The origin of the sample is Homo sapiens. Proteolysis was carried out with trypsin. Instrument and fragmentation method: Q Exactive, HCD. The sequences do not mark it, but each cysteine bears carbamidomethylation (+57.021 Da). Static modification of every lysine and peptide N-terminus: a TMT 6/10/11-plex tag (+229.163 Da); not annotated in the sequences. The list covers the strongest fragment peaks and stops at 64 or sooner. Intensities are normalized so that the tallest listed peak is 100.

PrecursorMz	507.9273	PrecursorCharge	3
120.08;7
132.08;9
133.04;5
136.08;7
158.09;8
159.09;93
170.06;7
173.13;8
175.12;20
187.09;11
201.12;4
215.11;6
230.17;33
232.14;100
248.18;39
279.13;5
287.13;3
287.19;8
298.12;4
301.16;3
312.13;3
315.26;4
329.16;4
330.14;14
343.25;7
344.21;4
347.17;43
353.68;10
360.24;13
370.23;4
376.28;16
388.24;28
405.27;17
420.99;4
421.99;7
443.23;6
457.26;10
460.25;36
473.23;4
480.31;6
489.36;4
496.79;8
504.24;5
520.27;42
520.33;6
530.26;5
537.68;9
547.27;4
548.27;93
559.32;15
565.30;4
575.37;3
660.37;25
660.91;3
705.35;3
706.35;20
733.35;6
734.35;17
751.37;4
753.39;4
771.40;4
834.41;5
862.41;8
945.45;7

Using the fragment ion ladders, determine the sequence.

The uncharged mass of the precursor at m/z 507.9273 (3+) is 1520.760 Da.

The y ladder begins at 19.018 (water plus a proton) and is read from the C-terminus:
y1 175.12: +156.10 = R
y2 232.14: +57.02 = G
y3 347.17: +115.03 = D
y4 460.25: +113.08 = L/I
y5 559.32: +99.07 = V
y6 660.37: +101.05 = T
Remaining mass between the last y ion and MH+: 861.40 = residues not identified by this step

With a proton (1.007) as the starting point, the b ladder from the N-terminus reads:
b1 287.19: +286.18 = G with the terminal +229.16
b2 388.24: +101.05 = T
b3 548.27: +160.03 = C(+57.02)
b4 734.35: +186.08 = W
b5 862.41: +128.06 = Q

We match the spectrum to GTCWQTVIDGR, calculated mass 1520.761 Da. The steps do not tell L from I, so the letters chosen there are not shown by the ladders.

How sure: secure, 99%
Identified fragments:
  175.12 y1
  232.14 y2
  347.17 y3
  460.25 y4
  559.32 y5
  660.37 y6
  287.19 b1
  388.24 b2
  548.27 b3
  734.35 b4
  862.41 b5
  158.09 y1-NH3
  215.11 y2-NH3
  329.16 y3-H2O
  330.14 y3-NH3
  443.23 y4-NH3
  771.40 y7-NH3
  370.23 b2-H2O
  530.26 b3-H2O
  945.45 b6-H2O
  360.24 a2
  520.27 a3
  706.35 a4
  834.41 a5
  173.13 int. TV-CO
  201.12 int. TV
  133.04 imm. C(cam)
  159.09 imm. W
  230.17 tag ion